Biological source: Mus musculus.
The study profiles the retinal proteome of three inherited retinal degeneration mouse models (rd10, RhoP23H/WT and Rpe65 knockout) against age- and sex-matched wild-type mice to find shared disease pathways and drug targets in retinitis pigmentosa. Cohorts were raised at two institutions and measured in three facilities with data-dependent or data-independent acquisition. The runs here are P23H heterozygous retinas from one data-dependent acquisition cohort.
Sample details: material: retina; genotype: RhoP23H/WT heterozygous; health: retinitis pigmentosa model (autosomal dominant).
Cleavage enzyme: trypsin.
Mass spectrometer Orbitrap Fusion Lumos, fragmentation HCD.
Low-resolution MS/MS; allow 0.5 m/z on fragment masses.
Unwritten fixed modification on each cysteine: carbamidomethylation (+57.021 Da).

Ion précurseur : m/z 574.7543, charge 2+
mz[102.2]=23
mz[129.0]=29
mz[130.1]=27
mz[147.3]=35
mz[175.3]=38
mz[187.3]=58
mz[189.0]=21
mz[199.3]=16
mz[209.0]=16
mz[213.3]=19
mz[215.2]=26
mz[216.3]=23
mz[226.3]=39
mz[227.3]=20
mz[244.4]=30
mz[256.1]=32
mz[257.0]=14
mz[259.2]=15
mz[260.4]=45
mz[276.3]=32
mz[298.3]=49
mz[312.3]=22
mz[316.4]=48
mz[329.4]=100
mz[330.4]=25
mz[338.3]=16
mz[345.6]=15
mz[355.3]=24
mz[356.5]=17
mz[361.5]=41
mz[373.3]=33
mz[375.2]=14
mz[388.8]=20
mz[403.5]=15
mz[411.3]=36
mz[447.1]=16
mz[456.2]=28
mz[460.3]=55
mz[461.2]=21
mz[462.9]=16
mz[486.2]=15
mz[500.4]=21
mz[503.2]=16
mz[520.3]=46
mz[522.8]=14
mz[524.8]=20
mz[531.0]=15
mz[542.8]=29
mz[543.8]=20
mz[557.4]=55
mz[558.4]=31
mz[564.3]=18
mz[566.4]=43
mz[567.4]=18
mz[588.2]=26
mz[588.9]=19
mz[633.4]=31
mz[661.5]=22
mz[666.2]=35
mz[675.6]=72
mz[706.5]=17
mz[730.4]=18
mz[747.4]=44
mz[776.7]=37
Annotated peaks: 102.2 a1 | 175.3 y1 | 226.3 b2-H2O | 244.4 b2 | 312.3 y3-NH3 | 329.4 y3 | 338.3 y6++ | 355.3 b3-H2O | 373.3 b3 | 460.3 y4 | 461.2 y4 M+1 | 675.6 y6 | 776.7 y7
Interpretation: ENETSQMPGR (confident, 99%)
Mods: none
Molecular formula: C44H73N15O19S
Calculated mass: 1147.4928 Da
Mass error: +1.1 ppm
Cleavages seen: 6 of 9
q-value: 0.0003
Observed mass: 1147.494 Da
Stretches of unproven order: E1-N2, S5-Q6, P8-G9